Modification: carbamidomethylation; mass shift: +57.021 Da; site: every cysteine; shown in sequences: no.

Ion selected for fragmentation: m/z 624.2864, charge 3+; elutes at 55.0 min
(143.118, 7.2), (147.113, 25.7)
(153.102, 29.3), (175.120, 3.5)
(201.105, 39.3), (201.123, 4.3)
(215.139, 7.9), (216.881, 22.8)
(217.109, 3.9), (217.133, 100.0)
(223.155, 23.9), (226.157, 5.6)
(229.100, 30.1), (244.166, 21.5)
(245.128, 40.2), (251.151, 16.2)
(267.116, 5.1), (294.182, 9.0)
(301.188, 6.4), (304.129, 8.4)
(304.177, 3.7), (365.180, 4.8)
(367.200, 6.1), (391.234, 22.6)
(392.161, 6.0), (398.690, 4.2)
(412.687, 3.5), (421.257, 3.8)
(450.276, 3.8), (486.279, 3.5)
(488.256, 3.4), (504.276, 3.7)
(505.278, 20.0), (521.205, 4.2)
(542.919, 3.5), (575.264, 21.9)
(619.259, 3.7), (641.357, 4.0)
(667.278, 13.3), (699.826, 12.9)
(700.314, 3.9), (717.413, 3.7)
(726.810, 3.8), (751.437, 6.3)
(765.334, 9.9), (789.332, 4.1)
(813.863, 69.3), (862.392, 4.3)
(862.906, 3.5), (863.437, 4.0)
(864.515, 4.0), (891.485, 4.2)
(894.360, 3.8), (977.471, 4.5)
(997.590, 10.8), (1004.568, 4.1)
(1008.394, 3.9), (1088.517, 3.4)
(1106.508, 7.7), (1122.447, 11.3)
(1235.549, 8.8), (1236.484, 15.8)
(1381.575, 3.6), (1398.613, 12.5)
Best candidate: FPPMYEENSRDNPFK (0.99)
PTMs: none; Chemical formula: C84H119N21O26S; Error: +1.0 ppm; From protein: Secretogranin-2 (SCG2, P20616); Precursor neutral mass: 1869.837 Da; Order taken from the database: P3-M4, S9-D11
Peak labels:
* 147.113 = y1
* 201.105 = int PM-CO
* 217.133 = a2
* 229.100 = int PM
* 245.128 = b2
* 294.182 = y2
* 391.234 = y3
* 392.161 = int PMY
* 488.256 = y4-NH3
* 505.278 = y4
* 521.205 = int PMYE
* 575.264 = y14(3+)
* 699.826 = y11(2+)
* 765.334 = b6
* 789.332 = b13(2+)
* 813.863 = y13(2+)
* 862.392 = y14(2+)
* 863.437 = y7
* 894.360 = b7
* 977.471 = y8
* 1008.394 = b8
* 1088.517 = y9-H2O
* 1106.508 = y9
* 1235.549 = y10
* 1381.575 = y11-NH3
* 1398.613 = y11

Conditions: organism=Bos taurus. Recorded for this sample: material: anterior pituitary; time: 21 weeks of age. Proteins were digested with trypsin. Fragmentation by HCD; spectra measured on Q Exactive HF.